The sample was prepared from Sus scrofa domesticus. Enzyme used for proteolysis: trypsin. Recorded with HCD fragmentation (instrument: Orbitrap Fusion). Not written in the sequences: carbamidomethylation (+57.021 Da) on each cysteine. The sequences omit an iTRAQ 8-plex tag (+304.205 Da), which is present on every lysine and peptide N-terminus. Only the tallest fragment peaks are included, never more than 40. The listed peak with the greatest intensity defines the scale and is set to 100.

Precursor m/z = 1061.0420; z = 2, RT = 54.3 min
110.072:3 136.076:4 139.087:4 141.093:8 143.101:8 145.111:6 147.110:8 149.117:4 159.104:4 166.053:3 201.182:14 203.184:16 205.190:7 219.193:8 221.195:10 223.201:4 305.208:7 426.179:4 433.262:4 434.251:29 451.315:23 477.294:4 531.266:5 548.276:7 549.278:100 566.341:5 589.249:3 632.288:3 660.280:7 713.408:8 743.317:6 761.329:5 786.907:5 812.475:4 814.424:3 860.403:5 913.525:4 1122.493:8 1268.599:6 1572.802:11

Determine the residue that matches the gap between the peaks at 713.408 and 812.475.
The interval measures 99.067 and matches valine (V), residue mass 99.068.

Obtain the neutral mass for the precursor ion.
Evaluating 2 × (m/z − 1.00728) gives 2120.069 Da.

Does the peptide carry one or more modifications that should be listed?
No.

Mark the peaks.
y(1) (451.32), y(2) (566.34), y(3) (713.41), y(4) (812.48), y(5) (913.53), y(11) (1572.80), y(11)^2 (786.91), b(1) (434.25), b(2) (549.28), b(5) (814.42), b(2)-H2O (531.27), int(PPAC) (426.18), int(PPACYA) (660.28), immonium Y (136.08), tag ion (305.21)

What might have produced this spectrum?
{"EDPPACYATVFDK": "firm, 99%"}

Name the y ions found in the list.
y1, y2, y3, y4, y5 and y11.

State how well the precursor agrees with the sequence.
The calculated m/z equals 1061.0428; accordingly, the error equals -0.7 ppm.